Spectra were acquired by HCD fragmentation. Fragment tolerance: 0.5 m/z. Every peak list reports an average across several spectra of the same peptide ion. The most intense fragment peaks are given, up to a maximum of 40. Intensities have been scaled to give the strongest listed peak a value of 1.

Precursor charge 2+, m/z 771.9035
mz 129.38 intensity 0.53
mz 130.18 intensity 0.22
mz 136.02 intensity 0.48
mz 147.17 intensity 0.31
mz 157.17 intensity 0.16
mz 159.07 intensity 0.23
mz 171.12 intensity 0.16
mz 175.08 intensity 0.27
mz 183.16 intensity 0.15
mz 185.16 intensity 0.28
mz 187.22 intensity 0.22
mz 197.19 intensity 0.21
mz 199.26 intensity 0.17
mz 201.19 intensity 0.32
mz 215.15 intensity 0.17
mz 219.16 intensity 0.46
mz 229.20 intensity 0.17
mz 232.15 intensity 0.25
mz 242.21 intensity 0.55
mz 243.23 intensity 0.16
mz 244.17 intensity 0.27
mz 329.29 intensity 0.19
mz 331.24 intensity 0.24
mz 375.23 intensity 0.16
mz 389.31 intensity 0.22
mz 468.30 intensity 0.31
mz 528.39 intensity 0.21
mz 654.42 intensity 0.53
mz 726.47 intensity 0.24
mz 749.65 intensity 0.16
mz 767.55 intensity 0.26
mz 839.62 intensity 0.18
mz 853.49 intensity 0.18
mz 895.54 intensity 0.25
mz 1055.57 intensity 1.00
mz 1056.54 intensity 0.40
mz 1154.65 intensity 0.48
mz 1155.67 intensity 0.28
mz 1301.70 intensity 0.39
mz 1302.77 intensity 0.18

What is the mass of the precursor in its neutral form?
Mass (neutral) 1541.792 Da, computed as (m/z − 1.00728) × 2.

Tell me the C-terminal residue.
That is arginine (R).

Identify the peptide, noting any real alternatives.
{"GAIFVC(+57.02)QIWHVGR": "very strong"}

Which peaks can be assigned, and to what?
{"y1 +R": 175.08, "y2 +G": 232.15, "y3 +V": 331.24, "y4 +H": 468.30, "y5 +W": 654.42, "y6 +I": 767.55, "y7 +Q": 895.54, "y8 +C(+57.02)": 1055.57, "y8++": 528.39, "y9 +V": 1154.65, "y10 +F": 1301.70, "b3 +GAI": 242.21, "b4 +F": 389.31, "y1-H2O": 157.17, "y2-NH3": 215.15, "imm(W)": 159.07, "y8 isotope": 1056.54, "y9 isotope": 1155.67, "y10 isotope": 1302.77}

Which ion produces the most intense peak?
m/z: 1055.57 | Ion: y8 | Description: the last 8 residues (CQIWHVGR), charge 1+